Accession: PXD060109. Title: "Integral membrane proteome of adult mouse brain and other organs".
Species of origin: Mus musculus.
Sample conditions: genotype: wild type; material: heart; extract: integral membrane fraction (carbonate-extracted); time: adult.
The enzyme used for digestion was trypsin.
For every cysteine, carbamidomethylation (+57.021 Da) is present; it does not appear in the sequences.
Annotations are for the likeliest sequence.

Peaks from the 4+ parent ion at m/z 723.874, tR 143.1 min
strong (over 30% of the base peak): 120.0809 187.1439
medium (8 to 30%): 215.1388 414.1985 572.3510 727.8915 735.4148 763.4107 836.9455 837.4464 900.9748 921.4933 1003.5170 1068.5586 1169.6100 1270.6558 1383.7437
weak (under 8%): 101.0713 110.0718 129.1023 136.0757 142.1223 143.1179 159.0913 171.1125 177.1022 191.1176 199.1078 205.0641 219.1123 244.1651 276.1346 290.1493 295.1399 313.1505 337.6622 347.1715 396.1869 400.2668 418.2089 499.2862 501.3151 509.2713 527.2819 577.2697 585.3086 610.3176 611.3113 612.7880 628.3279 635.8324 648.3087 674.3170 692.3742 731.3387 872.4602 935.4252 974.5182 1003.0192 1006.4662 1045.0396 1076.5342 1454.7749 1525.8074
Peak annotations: Imm-F (120.08), y1-H2O (129.10), Imm-Y (136.08), Imm-W (159.09), int. PT-CO (171.11), a2 (187.14), int. AF-CO (191.12), int. PT (199.11), int. M(+15.99)G (205.06), b2 (215.14), int. AF (219.11), y2 (244.17), int. FGA (276.13), int. AFA (290.15), int. PTN-H2O (295.14), int. PTN (313.15), int. GAFA (347.17), y3 (400.27), int. PTNT (414.20), a5 (499.29), y4 (501.32), y13 3+ (509.27), b5 (527.28), y5 (572.35), y9 2+ (585.31), b6-H2O (610.32), b6 (628.33), y10 2+ (635.83), int. PTNTLM(+15.99) (674.32), y11 2+ (692.37), y12 2+ (727.89), y6 (735.41), y13 2+ (763.41), y14 2+ (836.95), y14 2+ M+1 (837.45), y15 2+ (872.46), y16 2+ (900.97), y7 (921.49), y18 2+ (1003.02), y18 2+ M+1 (1003.52), y8 (1068.56), y19 2+ (1076.53), y9 (1169.61), y10 (1270.66), y11 (1383.74), y12 (1454.77), y13 (1525.81)
Sequences that fit: {"TLPTNTLM(+15.99)GFGAFAALTTFWYATRPK": "99%"}
Theoretical neutral mass: 2891.4680 Da; Matched intensity: 87%; Backbone bonds with an ion: 20 of 25; Source protein: Long-chain-fatty-acid--CoA ligase 1 (Acsl1, P41216); Organism: Mus musculus; Precursor neutral mass: 2891.467 Da